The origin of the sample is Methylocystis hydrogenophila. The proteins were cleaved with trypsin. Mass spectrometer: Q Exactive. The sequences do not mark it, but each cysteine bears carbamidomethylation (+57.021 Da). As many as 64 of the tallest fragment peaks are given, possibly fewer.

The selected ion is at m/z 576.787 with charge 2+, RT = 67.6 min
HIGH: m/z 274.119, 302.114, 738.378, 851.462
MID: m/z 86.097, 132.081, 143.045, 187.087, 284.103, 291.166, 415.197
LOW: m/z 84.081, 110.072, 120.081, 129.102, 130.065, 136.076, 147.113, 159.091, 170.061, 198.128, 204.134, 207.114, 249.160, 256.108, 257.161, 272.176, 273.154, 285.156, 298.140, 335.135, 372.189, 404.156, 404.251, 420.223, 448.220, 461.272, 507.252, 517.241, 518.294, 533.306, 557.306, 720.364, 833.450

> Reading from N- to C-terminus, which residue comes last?
K, lysine.

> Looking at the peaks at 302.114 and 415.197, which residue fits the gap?
Between the peaks lies a gap of 113.083, matching leucine or isoleucine (L/I), for which the residue mass is 113.084.

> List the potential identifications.
  DWLYGGGLSGK [0.99]

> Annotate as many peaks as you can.
84.081 immonium K-NH3
86.097 immonium L/I
129.102 y1-H2O
136.076 immonium Y
147.113 y1
159.091 immonium W
204.134 y2
273.154 y3-H2O
274.119 a2
284.103 b2-H2O
285.156 internal-GGGL
291.166 y3
302.114 b2
335.135 internal-YGGG
404.251 y4
415.197 b3
461.272 y5
518.294 y6
557.306 y7-H2O
720.364 y8-H2O
738.378 y8
833.450 y9-H2O
851.462 y9

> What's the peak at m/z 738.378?
m/z 738.378 is due to y8, that is, the last 8 residues (YGGGLSGK), charge 1+.

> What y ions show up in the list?
y1, y2, y3, y4, y5, y6, y8 and y9.

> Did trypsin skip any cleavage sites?
It has none.

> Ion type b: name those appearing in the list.
b2 and b3.